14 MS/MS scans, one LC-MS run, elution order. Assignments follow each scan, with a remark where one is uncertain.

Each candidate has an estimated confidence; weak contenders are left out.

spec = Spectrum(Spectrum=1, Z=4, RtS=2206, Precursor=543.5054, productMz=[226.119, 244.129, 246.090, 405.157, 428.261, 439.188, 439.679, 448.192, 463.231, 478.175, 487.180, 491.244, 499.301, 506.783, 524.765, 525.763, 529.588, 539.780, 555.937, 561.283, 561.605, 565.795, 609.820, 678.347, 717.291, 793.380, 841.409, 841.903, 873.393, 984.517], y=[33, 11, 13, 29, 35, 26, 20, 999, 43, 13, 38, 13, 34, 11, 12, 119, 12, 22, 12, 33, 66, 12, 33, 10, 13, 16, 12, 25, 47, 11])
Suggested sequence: GSVMNPN[+0.9840]DHPHGGGEGKAPVGR
ID confidence: fair, 75%
Alternative assignments: GSVMN[+0.9840]PNDHPHGGGEGKAPVGR, speculative, 10%; something else, speculative, 15%
Protein match: Large ribosomal subunit protein uL2 (rplB, Q04MN3)
Taxon: Streptococcus pneumoniae
Interpreted peaks, taking the likeliest candidate:
  428.261 y(4)
  499.301 y(5)
  984.517 y(11)
  609.820 y(13)^2
  678.347 y(14)^2
  793.380 y(16)^2
  841.903 y(17)^2
  561.605 y(17)^3
  244.129 b(3)
  226.119 b(3)-H2O

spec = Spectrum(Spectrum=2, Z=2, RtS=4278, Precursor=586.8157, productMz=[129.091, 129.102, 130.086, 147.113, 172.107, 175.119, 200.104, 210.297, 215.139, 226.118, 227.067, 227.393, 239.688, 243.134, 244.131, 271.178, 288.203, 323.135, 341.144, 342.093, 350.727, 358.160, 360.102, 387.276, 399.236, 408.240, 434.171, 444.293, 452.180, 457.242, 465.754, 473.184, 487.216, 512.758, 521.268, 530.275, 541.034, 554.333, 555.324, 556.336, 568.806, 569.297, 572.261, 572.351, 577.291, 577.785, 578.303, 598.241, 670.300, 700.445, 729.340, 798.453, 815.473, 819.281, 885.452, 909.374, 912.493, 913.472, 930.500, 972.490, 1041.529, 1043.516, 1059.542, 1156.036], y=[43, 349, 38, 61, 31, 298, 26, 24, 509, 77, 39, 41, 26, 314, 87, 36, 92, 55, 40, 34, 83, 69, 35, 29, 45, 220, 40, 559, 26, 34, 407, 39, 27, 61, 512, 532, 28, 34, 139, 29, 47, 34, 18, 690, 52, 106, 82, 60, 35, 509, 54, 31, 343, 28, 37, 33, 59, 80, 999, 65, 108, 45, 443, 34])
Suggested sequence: IEDDKQGVIR
ID confidence: firm, 99%
Protein match: Small ribosomal subunit protein uS8 (rpsH, Q04MM2)
Taxon: Streptococcus pneumoniae
Stretches of unproven order: none
Interpreted peaks:
  175.119 y(1)
  288.203 y(2)
  387.276 y(3)
  444.293 y(4)
  572.351 y(5)
  700.445 y(6)
  350.727 y(6)^2
  815.473 y(7)
  408.240 y(7)^2
  930.500 y(8)
  465.754 y(8)^2
  1059.542 y(9)
  530.275 y(9)^2
  243.134 b(2)
  358.160 b(3)
  473.184 b(4)
  729.340 b(6)
  271.178 y(2)-NH3
  555.324 y(5)-NH3
  798.453 y(7)-NH3
  399.236 y(7)-H2O^2
  912.493 y(8)-H2O
  913.472 y(8)-NH3
  457.242 y(8)-NH3^2
  1041.529 y(9)-H2O
  521.268 y(9)-H2O^2
  215.139 a(2)
  578.303 p-NH3^2
  244.131 DK internal
  342.093 EDD-H2O internal
  360.102 EDD internal
  487.216 DDKQ internal

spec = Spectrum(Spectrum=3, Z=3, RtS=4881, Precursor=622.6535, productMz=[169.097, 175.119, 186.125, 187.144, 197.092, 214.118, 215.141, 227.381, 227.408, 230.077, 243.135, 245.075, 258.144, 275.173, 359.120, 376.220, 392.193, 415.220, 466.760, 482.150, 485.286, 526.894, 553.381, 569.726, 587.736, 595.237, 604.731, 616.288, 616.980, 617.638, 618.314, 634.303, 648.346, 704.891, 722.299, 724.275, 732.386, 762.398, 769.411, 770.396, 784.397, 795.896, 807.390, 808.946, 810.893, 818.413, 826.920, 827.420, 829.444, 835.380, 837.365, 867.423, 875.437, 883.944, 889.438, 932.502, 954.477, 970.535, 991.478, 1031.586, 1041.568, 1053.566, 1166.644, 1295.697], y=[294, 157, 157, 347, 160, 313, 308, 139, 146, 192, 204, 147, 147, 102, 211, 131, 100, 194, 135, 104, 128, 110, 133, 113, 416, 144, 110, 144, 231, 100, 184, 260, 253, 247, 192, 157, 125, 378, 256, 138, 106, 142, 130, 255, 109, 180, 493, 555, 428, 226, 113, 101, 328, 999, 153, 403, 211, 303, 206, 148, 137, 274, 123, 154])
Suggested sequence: VNDEIEIVGIKEETQK with a sodium ion in place of a proton (+21.982 Da) (unlocalised)
ID confidence: good, 90%
Protein match: Elongation factor Tu (tuf, Q04N79)
Taxon: Streptococcus pneumoniae
Interpreted peaks:
  275.173 y(2)
  376.220 y(3)
  634.303 y(5)
  762.398 y(6)
  932.502 y(8)
  466.760 y(8)^2
  1031.586 y(9)
  1295.697 y(11)
  648.346 y(11)^2
  704.891 y(12)^2
  769.411 y(13)^2
  826.920 y(14)^2
  883.944 y(15)^2
  214.118 b(2)
  722.299 b(6)
  835.380 b(7)
  991.478 b(9)
  258.144 y(2)-NH3
  616.288 y(5)-H2O
  818.413 y(14)-NH3^2
  875.437 y(15)-NH3^2
  197.092 b(2)-NH3
  186.125 a(2)
  807.390 a(7)
  616.980 p-NH3^3
  215.141 EI-CO internal
  230.077 ND internal
  243.135 EI internal
  245.075 DE internal
  359.120 NDE internal
  827.420 y(14)^2 13C

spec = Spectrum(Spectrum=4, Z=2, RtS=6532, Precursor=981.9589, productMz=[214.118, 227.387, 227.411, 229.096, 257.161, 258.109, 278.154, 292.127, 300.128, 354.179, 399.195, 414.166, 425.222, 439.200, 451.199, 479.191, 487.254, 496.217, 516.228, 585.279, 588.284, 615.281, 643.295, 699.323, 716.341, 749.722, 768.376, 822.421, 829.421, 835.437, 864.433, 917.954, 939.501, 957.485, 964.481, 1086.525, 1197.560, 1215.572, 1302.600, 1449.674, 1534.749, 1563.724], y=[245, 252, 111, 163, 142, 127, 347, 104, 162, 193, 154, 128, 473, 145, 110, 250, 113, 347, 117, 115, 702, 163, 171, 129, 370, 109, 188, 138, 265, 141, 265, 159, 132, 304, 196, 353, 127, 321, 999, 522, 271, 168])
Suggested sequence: VGGANNFSEEQLQYFMK selected as M+1
ID confidence: firm, 99%
Protein match: Nitroreductase family protein (SPD_0541, A0A0H2ZR18)
Taxon: Streptococcus pneumoniae
Stretches of unproven order: V1-G3, A4-N5, M16-K17
Interpreted peaks:
  278.154 y(2)
  425.222 y(3)
  588.284 y(4)
  716.341 y(5)
  829.421 y(6)
  957.485 y(7)
  1086.525 y(8)
  1215.572 y(9)
  1302.600 y(10)
  1449.674 y(11)
  1563.724 y(12)
  214.118 b(3)
  399.195 b(5)
  699.323 y(5)-NH3
  1197.560 y(9)-H2O
  496.217 b(6)-NH3
  258.109 EQ internal
  292.127 QY internal
  300.128 ANN internal
  439.200 QYF internal

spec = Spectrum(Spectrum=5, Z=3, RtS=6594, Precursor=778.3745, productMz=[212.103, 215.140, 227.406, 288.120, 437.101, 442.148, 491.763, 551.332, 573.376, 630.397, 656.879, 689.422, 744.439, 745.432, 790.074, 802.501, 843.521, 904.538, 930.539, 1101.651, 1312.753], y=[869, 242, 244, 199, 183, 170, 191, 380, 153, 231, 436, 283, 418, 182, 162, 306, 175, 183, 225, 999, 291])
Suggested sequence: TDAYATGSGFLDSDSVNGITAIR selected as M+2
ID confidence: good, 90%
Protein match: Transcriptional regulator, LysR family protein (SPD_0818, A0A0H2ZM26)
Taxon: Streptococcus pneumoniae
Stretches of unproven order: T1-A3, Y4-D14, S15-V16, I19-R23
Interpreted peaks:
  573.376 y(5)
  630.397 y(6)
  744.439 y(7)
  930.539 y(9)
  288.120 b(3)

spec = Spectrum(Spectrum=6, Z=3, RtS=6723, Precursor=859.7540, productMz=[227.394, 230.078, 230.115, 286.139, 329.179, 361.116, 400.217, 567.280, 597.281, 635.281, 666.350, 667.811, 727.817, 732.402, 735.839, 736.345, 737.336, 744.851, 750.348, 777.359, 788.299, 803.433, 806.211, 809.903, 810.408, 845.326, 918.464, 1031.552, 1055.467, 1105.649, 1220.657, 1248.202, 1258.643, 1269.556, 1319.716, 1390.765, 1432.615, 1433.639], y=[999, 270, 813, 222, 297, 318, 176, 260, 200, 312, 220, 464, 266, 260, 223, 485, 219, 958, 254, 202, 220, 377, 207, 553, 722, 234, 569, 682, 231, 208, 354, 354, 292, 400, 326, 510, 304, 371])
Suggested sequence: KDDEGQDGPIVDYILDAAGNKGTGK selected as M+1
ID confidence: good, 90%
Protein match: 6-phosphogluconate dehydrogenase, decarboxylating (gnd, A0A0H2ZLA5)
Taxon: Streptococcus pneumoniae
Stretches of unproven order: K1-D7, P9-I10, V11-D12, A18-K25
Interpreted peaks:
  732.402 y(8)
  803.433 y(9)
  918.464 y(10)
  1031.552 y(11)
  788.299 b(7)
  845.326 b(8)
  1055.467 b(10)
  1269.556 b(12)
  635.281 b(12)^2
  1432.615 b(13)

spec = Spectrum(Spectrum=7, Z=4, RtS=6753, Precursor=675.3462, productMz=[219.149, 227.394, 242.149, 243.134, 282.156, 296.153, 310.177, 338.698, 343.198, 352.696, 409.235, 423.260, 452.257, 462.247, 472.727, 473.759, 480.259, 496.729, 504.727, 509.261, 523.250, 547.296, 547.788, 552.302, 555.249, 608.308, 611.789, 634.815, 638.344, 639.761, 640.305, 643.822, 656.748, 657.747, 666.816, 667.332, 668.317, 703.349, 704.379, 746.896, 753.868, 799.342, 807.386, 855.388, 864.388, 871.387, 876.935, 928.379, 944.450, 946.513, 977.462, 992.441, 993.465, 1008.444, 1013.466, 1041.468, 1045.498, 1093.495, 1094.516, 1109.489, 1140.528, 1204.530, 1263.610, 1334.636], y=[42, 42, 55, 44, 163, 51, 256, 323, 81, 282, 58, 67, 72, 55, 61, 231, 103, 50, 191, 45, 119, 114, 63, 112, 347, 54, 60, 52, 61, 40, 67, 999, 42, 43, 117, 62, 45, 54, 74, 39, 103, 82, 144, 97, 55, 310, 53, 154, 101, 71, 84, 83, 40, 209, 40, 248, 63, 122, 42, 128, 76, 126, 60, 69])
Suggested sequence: RDHMVLLEVVTAAGITHGMDELYK
ID confidence: fair, 75%
Alternative assignments: something else, speculative, 25%
Interpreted peaks:
  310.177 y(2)
  423.260 y(3)
  552.302 y(4)
  667.332 y(5)
  855.388 y(7)
  992.441 y(8)
  496.729 y(8)^2
  1093.495 y(9)
  1263.610 y(11)
  1334.636 y(12)
  703.349 y(13)^2
  753.868 y(14)^2
  547.296 b(9)^2
  746.896 b(14)^2
  638.344 b(11)-H2O^2

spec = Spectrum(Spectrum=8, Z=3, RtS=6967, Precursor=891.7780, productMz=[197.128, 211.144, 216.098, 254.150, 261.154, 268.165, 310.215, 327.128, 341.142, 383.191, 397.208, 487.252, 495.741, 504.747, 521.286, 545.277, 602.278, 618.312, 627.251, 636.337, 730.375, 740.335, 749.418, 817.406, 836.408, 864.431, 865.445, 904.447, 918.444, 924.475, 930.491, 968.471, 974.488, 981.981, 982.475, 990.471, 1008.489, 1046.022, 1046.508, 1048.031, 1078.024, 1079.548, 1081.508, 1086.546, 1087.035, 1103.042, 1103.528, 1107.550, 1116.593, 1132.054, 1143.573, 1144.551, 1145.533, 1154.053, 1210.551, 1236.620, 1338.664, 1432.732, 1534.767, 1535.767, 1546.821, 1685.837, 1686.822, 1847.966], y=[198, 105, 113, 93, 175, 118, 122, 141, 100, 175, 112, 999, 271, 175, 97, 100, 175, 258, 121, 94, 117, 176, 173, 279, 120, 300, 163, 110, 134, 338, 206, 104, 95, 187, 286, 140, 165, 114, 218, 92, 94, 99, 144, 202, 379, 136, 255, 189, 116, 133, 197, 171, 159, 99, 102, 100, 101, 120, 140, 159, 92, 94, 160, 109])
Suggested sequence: TDQSFFVPVAEIKENDYDLSINK selected as M+1
ID confidence: tentative, 60%
Alternative assignments: something else, tentative, 40%
Interpreted peaks:
  261.154 y(2)
  1081.508 y(9)
  1210.551 y(10)
  1338.664 y(11)
  1847.966 y(16)
  924.475 y(16)^2
  817.406 y(14)-H2O^2
  327.128 b(3)-H2O

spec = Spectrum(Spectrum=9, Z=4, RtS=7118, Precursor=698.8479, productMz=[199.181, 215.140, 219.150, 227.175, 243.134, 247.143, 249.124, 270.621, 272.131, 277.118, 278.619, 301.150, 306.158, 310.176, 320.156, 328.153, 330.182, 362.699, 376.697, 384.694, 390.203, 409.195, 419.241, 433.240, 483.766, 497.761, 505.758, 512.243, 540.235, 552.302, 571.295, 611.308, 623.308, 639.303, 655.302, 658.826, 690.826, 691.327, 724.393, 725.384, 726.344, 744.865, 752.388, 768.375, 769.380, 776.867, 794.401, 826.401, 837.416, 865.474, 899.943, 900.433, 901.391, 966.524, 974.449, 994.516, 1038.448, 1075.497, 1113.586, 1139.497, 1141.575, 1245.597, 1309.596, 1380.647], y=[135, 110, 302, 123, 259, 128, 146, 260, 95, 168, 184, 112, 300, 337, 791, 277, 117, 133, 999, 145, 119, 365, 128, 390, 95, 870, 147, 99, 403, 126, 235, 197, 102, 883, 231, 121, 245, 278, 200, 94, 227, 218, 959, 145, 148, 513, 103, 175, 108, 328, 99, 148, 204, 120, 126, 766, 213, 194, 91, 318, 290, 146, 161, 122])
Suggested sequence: RDHMVLLEFVTAAGITHSM[+15.9949]DELYK
ID confidence: fair, 75%
Alternative assignments: something else, speculative, 25%
Interpreted peaks:
  310.176 y(2)
  552.302 y(4)
  901.391 y(7)
  1038.448 y(8)
  1139.497 y(9)
  1309.596 y(11)
  655.302 y(11)^2
  1380.647 y(12)
  690.826 y(12)^2
  726.344 y(13)^2
  776.867 y(14)^2
  826.401 y(15)^2
  899.943 y(16)^2
  272.131 b(2)
  409.195 b(3)
  540.235 b(4)
  270.621 b(4)^2
  639.303 b(5)
  320.156 b(5)^2
  752.388 b(6)
  376.697 b(6)^2
  865.474 b(7)
  433.240 b(7)^2
  994.516 b(8)
  497.761 b(8)^2
  1141.575 b(9)
  571.295 b(9)^2
  623.308 y(11)-CH4SO^2
  658.826 y(12)-CH4SO^2
  744.865 y(14)-CH4SO^2
  794.401 y(15)-CH4SO^2
  512.243 a(4)
  611.308 a(5)
  724.393 a(6)
  966.524 a(8)
  1113.586 a(9)
  199.181 LL-CO internal
  215.140 IT internal
  219.150 FV-CO internal
  227.175 LL internal
  243.134 LE internal
  247.143 FV internal
  249.124 EF-CO internal
  277.118 EF internal
  301.150 TAAG internal
  390.203 LEF internal
  691.327 y(12)^2 13C

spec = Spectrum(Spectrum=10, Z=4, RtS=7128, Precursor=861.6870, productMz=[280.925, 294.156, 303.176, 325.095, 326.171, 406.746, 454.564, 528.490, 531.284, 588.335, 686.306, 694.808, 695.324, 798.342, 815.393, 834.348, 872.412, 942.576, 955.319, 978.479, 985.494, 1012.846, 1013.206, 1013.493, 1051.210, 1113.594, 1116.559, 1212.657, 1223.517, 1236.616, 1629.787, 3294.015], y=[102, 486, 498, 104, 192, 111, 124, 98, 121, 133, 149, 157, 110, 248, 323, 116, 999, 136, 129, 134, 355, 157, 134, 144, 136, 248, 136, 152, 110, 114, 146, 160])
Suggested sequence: VGHIGMYRDEETLQPVEYLVKLPEDIDQR selected as M+1
ID confidence: good, 90%
Protein match: Uracil phosphoribosyltransferase (upp, Q97RQ3)
Taxon: Streptococcus pneumoniae
Stretches of unproven order: V1-H3, G5-T12, L13-Q14, P15-L19, P23-D25, I26-D27, Q28-R29
Interpreted peaks:
  303.176 y(2)
  531.284 y(4)
  872.412 y(7)
  985.494 y(8)
  1113.594 y(9)
  1212.657 y(10)
  1012.846 y(25)^3
  294.156 b(3)
  694.808 b(12)^2
  1629.787 b(14)
  815.393 b(14)^2
  686.306 b(12)-NH3^2
  326.171 PVE internal

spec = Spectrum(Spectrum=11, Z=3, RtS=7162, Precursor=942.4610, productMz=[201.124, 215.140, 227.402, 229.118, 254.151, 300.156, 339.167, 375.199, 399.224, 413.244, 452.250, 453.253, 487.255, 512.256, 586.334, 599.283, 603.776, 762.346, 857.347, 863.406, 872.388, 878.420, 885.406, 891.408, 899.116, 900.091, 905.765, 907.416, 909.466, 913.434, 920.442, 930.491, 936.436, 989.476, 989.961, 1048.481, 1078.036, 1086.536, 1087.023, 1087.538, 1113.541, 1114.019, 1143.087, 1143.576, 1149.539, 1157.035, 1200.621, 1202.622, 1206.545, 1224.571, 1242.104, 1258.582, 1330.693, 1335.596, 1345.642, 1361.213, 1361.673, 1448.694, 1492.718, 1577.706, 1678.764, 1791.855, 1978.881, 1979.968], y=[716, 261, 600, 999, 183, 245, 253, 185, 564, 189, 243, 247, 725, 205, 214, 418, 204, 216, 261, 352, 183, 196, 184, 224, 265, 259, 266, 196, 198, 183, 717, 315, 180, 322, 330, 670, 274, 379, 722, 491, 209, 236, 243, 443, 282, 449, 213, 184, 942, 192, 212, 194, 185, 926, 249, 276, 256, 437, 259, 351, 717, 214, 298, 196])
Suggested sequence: VELGISTFGEITELEGTGQTYSHAER selected as M+1
ID confidence: firm, 99%
Protein match: Luciferase-like domain-containing protein (SPD_0249, A0A0H2ZLN3)
Taxon: Streptococcus pneumoniae
Stretches of unproven order: V1-E2, T7-F8, G9-E10, G18-Q19, A24-R26
Interpreted peaks:
  375.199 y(3)
  512.256 y(4)
  599.283 y(5)
  762.346 y(6)
  863.406 y(7)
  1048.481 y(9)
  1149.539 y(10)
  1206.545 y(11)
  603.776 y(11)^2
  1335.596 y(12)
  1448.694 y(13)
  1577.706 y(14)
  1678.764 y(15)
  1791.855 y(16)
  989.476 y(18)^2
  1113.541 y(20)^2
  1157.035 y(21)^2
  1242.104 y(23)^2
  229.118 b(2)
  399.224 b(4)
  201.124 a(2)
  936.436 p-NH3^3
  215.140 IT internal
  300.156 ELG internal

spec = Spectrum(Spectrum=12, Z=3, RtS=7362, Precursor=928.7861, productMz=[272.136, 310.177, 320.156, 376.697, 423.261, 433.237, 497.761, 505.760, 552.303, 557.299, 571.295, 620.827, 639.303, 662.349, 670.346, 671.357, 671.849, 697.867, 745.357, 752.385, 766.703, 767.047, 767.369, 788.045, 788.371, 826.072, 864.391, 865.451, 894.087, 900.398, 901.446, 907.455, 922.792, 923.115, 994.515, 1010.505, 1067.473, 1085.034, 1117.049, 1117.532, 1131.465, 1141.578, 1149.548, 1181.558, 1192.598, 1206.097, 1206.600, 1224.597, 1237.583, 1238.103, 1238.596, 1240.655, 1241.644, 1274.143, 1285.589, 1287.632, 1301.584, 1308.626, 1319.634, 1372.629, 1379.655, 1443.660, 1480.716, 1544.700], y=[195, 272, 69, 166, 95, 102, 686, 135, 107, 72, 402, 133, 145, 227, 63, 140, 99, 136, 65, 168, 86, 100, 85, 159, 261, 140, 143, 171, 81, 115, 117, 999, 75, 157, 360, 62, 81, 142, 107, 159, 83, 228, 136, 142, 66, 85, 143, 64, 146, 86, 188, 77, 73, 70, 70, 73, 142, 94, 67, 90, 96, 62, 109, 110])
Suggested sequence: RDHMVLLEFVTAAGITHGM[+15.9949]DELYK plus a sodium ion in place of a proton (+21.982 Da), site not determined
ID confidence: good, 90%
Protein match: Green fluorescent protein (GFP, P42212)
Taxon: Aequorea victoria
Interpreted peaks:
  310.177 y(2)
  423.261 y(3)
  552.303 y(4)
  1131.465 y(9)
  1301.584 y(11)
  1372.629 y(12)
  1443.660 y(13)
  1544.700 y(14)
  272.136 b(2)
  639.303 b(5)
  320.156 b(5)^2
  752.385 b(6)
  376.697 b(6)^2
  433.237 b(7)^2
  994.515 b(8)
  497.761 b(8)^2
  1141.578 b(9)
  571.295 b(9)^2
  1240.655 b(10)
  620.827 b(10)^2
  671.357 b(11)^2
  1181.558 b(21)^2
  1238.103 b(22)^2
  1319.634 b(23)^2
  1067.473 y(9)-CH4SO
  1237.583 y(11)-CH4SO
  1308.626 y(12)-CH4SO
  1379.655 y(13)-CH4SO
  1480.716 y(14)-CH4SO
  662.349 b(11)-H2O^2
  697.867 b(12)-H2O^2
  907.455 p-CH4SO^3
  922.792 p-H2O^3
  923.115 p-NH3^3
  1238.596 b(22)^2 13C

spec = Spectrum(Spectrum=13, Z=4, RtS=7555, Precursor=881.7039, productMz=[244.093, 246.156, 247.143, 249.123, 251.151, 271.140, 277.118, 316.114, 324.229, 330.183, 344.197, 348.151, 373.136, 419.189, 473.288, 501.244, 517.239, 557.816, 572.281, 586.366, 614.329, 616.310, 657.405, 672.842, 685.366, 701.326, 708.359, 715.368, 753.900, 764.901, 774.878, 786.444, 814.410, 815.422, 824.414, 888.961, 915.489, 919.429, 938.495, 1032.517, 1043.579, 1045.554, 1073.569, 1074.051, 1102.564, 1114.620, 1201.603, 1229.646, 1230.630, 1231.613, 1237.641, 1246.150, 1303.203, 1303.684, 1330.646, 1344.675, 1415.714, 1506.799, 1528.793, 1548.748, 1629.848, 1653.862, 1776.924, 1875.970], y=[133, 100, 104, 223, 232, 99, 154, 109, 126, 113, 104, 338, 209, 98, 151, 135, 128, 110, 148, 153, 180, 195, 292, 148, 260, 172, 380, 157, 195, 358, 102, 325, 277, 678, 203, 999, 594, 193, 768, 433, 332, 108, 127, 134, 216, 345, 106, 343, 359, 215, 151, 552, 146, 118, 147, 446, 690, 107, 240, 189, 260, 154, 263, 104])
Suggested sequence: AFEASYLHLPTFGNVVFTIADDAKEEALNLAR selected as M+1
ID confidence: firm, 99%
Protein match: Carbamoyl phosphate synthase large chain (carB, Q04K48)
Taxon: Streptococcus pneumoniae
Stretches of unproven order: A1-E3, S5-H8, P10-T11, G13-N14, N29-L30, A31-R32
Interpreted peaks:
  246.156 y(2)
  473.288 y(4)
  586.366 y(5)
  657.405 y(6)
  786.444 y(7)
  915.489 y(8)
  1043.579 y(9)
  1114.620 y(10)
  557.816 y(10)^2
  1229.646 y(11)
  1344.675 y(12)
  672.842 y(12)^2
  1415.714 y(13)
  708.359 y(13)^2
  1528.793 y(14)
  764.901 y(14)^2
  1629.848 y(15)
  815.422 y(15)^2
  1776.924 y(16)
  888.961 y(16)^2
  1875.970 y(17)
  938.495 y(17)^2
  1073.569 y(20)^2
  1246.150 y(23)^2
  348.151 b(3)
  419.189 b(4)
  919.429 b(8)
  1032.517 b(9)
  1230.630 b(11)
  1548.748 b(14)
  774.878 b(14)^2
  824.414 b(15)^2
  1237.641 y(23)-NH3^2
  1045.554 b(19)-H2O^2
  1231.613 b(23)-H2O^2
  247.143 VF internal
  249.123 TF internal
  251.151 LH internal
  271.140 GNV internal
  277.118 FE internal
  373.136 ADDA internal
  501.244 SYLH internal
  517.239 PTFGN internal
  616.310 PTFGNV internal

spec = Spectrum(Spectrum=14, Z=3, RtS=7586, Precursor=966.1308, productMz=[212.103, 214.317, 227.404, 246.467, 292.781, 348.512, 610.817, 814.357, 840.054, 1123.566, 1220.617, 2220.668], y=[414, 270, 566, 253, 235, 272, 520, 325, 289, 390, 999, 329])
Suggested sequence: GLSDDEIMDVEIPNFPPLVFEFDEK selected as M+1
ID confidence: tentative, 60%
Alternative assignments: something else, tentative, 40%
Interpreted peaks:
  814.357 y(6)
  1123.566 y(9)
  1220.617 y(10)
  610.817 y(10)^2
  212.103 PN internal

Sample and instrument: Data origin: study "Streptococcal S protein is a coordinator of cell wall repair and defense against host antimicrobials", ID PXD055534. This sample is of Streptococcus pneumoniae D39 origin. The study examines how the conserved streptococcal S protein (Ess) coordinates cell wall repair and modification in Streptococcus pneumoniae. Proteins interacting with the S protein were identified by GFP-Trap pull-down of a GFP-Ess fusion strain compared with a strain expressing GFP alone as a negative control, followed by LC-MS/MS. Sample details: strain: D39; material: cell lysate; medium: C+Y medium; time: exponential phase (OD600 0.2); extract: GFP-Trap pull-down. Proteolysis was carried out with trypsin. The mass spectrometer was Orbitrap Exploris 480.